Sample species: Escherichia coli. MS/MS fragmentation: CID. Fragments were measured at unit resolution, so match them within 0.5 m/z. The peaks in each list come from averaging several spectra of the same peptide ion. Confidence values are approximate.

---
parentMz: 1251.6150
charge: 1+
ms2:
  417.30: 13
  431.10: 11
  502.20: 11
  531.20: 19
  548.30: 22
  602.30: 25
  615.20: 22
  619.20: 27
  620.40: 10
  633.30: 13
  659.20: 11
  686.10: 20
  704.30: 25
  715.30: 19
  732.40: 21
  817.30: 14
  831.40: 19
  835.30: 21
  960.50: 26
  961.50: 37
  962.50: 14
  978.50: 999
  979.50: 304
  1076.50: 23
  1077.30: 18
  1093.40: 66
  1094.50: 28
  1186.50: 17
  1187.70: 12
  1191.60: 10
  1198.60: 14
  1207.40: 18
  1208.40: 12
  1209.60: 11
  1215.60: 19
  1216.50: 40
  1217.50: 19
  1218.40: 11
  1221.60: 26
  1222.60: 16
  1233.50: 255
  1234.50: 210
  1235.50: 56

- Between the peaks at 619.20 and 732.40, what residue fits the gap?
  gap=113.20; residue=leucine or isoleucine (L/I); residue mass=113.08

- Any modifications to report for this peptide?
  No, there is none to report.

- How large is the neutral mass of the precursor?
  Neutral mass = 1 × (m/z − 1.00728) = 1250.608 Da.

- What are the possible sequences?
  {"ASDFVLAMGQGR": "secure, 99%"}

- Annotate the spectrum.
  615.20,b6-H2O
619.20,y6
704.30,b7
732.40,y7
978.50,y9
979.50,y9 isotope
1093.40,y10
1094.50,y10 isotope
1233.50,p-H2O